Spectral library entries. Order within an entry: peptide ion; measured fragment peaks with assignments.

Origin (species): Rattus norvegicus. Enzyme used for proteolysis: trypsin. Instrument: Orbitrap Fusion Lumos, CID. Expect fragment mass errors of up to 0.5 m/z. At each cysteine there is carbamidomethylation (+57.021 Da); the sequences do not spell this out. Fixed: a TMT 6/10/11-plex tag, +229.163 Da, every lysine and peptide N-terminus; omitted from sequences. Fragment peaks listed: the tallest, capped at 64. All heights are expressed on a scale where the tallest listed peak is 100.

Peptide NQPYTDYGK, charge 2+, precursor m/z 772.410
1072.54 / 100 y(7)
596.36 / 88 y(3)
948.46 / 84 b(6)
763.73 / 50 precursor-H2O++
472.26 / 37 b(2)
748.06 / 26
1387.73 / 25
708.34 / 24
740.35 / 18
344.19 / 18 b(1)
718.87 / 18
750.38 / 17
1386.73 / 16
754.49 / 15
444.21 / 15 a(2)
1314.66 / 11
723.51 / 11
361.25 / 11
1385.74 / 10
711.41 / 10 y(4)
812.46 / 10 y(5)
1183.61 / 10 y(8)-NH3
732.40 / 9 b(4)
1388.79 / 9
433.31 / 9 y(2)
1111.60 / 8 b(7)
975.46 / 8 y(6)
376.33 / 8 y(1)
1389.67 / 7
722.28 / 7
1200.58 / 7 y(8)
739.44 / 7
230.20 / 7
1168.54 / 7 b(8)
949.41 / 7 b(6) 13C
755.31 / 6
1073.59 / 6 y(7) 13C
591.46 / 6
741.19 / 6
833.43 / 6 b(5)
597.17 / 5 y(3) 13C
743.61 / 4
719.86 / 4
1186.57 / 4
752.17 / 4
1182.62 / 4 y(8)-H2O
694.17 / 4
1369.70 / 4
665.32 / 4
931.38 / 4 b(6)-NH3
316.14 / 4 a(1)
695.13 / 4
751.11 / 3
728.11 / 3
764.60 / 3
746.96 / 3
586.34 / 3
759.47 / 3
947.51 / 3
756.02 / 3
693.34 / 3 y(4)-H2O
737.93 / 3
1368.72 / 3
736.93 / 3
Chance of being right: 0.99

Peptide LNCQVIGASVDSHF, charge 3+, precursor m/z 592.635
806.09 / 100 b(13)++
422.82 / 71 b(5)++
585.49 / 69
819.41 / 64 y(8)
479.27 / 55 b(6)++
543.21 / 47 b(8)++
507.85 / 42 b(7)++
844.46 / 39 b(5)
627.42 / 35 b(10)-H2O++
932.46 / 25 y(9)
466.83 / 25 y(9)++
578.01 / 24 b(9)-H2O++
505.22 / 23 y(4)
691.27 / 18 y(6)
583.54 / 15
561.69 / 15
536.40 / 15
613.75 / 14
373.23 / 14
604.18 / 14 y(5)
745.37 / 13 b(4)
579.28 / 13
408.90 / 13
582.63 / 13
820.31 / 12 y(8) 13C
801.31 / 11
576.24 / 11
762.36 / 11 y(7)
502.28 / 10
544.03 / 10
432.42 / 10
581.89 / 10
479.91 / 10
497.29 / 9
580.13 / 9
531.83 / 9
580.92 / 9
586.55 / 9
511.72 / 9
715.08 / 8
460.75 / 8
457.47 / 8
776.26 / 8
681.85 / 8
662.71 / 8
845.40 / 7 b(5) 13C
737.54 / 7 b(12)++
574.32 / 7
957.53 / 7 b(6)
557.37 / 7
570.16 / 7
716.38 / 7
748.67 / 7
575.46 / 6
610.94 / 6
636.63 / 6
560.61 / 6
537.63 / 6
615.41 / 6
843.43 / 6
933.49 / 6 y(9) 13C
572.16 / 5
571.02 / 5
390.17 / 5 y(3)
Chance of being right: 0.99